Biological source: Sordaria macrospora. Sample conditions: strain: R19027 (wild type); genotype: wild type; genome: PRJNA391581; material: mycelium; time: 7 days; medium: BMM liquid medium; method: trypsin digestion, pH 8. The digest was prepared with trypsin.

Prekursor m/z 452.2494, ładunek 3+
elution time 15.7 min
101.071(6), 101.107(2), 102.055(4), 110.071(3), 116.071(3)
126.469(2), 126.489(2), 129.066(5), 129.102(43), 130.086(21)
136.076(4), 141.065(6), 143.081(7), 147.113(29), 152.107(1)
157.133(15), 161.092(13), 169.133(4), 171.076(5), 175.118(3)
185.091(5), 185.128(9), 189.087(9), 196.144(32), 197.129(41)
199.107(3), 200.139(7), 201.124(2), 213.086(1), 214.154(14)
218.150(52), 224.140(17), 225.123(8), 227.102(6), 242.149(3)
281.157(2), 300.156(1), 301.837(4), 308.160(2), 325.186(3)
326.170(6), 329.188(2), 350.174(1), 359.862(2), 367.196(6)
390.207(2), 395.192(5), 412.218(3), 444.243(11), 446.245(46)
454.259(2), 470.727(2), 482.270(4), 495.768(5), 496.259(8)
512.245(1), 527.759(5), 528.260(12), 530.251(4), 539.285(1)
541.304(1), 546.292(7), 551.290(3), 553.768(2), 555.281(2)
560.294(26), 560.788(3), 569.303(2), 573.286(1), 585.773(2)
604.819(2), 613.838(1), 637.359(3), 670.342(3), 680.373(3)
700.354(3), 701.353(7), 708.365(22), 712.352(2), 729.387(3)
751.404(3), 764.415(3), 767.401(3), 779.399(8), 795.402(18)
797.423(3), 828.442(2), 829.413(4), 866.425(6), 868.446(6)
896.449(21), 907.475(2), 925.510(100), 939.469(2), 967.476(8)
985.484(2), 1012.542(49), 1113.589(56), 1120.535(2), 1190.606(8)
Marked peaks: 147.11 y1, 218.15 y2, 444.24 y4, 573.29 y5, 729.39 y6, 828.44 y7, 925.51 y8, 1012.54 y9, 1113.59 y10, 613.84 y11^2, 242.15 b2, 569.30 b10^2, 604.82 b11^2, 129.10 y1-18, 130.09 y1-17, 200.14 y2-18, 201.12 y2-17, 329.19 y3-18, 555.28 y5-18, 712.35 y6-17, 454.26 y8-18^2, 224.14 b2-18, 225.12 b2-17, 325.19 b3-18, 326.17 b3-17, 412.22 b4-18, 495.77 b9-18^2, 496.26 b9-17^2, 560.29 b10-18^2, 560.79 b10-17^2, 1190.61 b11-18, 101.07 a1, 214.15 a2, 446.25 parent-18^3, 161.09 internal-TS-28, 169.13 internal-PV-28, 171.08 internal-TS-18, 185.09 internal-SP, 189.09 internal-TS, 197.13 internal-PV, 199.11 internal-EP-28, 227.10 internal-EP, 482.27 internal-PVRE, 512.25 internal-REPE, 708.37 internal-PVREPE, 101.11 K immonium, 102.06 E immonium
Matches: {"QLTSPVREPEAK": "99%"}
Molecular formula: C58H99N17O20
Calculated mass: 1353.7252 Da
Precursor mass error: +0.8 ppm
Cleavages seen: 10 of 11
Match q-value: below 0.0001
Protein's organism: Sordaria macrospora
Observed mass: 1353.726 Da
Order not shown by the fragments: P9-E10